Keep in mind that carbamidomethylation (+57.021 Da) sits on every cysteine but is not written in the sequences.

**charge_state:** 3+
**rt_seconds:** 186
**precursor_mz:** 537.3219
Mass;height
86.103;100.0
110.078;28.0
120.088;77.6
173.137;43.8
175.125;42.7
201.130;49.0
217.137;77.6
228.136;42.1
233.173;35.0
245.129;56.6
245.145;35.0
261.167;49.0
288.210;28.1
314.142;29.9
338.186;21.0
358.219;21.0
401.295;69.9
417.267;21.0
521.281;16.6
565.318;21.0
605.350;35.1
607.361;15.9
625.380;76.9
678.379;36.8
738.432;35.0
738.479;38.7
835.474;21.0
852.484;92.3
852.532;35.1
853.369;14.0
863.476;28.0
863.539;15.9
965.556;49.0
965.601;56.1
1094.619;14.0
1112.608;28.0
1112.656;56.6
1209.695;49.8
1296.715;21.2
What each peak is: y1 = 175.125, y2 = 288.210, y3 = 401.295, y5 = 625.380, y6 = 738.479, y7 = 852.484, y8 = 965.601, y9 = 1112.656, y11 = 1296.715, b2 = 201.130, b11 = 1209.695, b11++ = 605.350, y4-NH3++ = 261.167, y5-H2O = 607.361, y7-NH3 = 835.474, y9-H2O = 1094.619, a2 = 173.137, PF-CO internal = 217.137, LN internal = 228.136, PF internal = 245.129, LSH internal = 338.186, PFL internal = 358.219
Assignment: LSLSPFLNLSHLIR, near certain, 99%
Monoisotopic mass: 1608.9352 Da
Intensity explained: 62%
Order not shown by the fragments: L1-S2, S4-P5, S10-H11

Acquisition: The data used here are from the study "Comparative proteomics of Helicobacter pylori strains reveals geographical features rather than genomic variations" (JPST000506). Conditions of this sample: organism: Helicobacter pylori. Digestion protease: trypsin.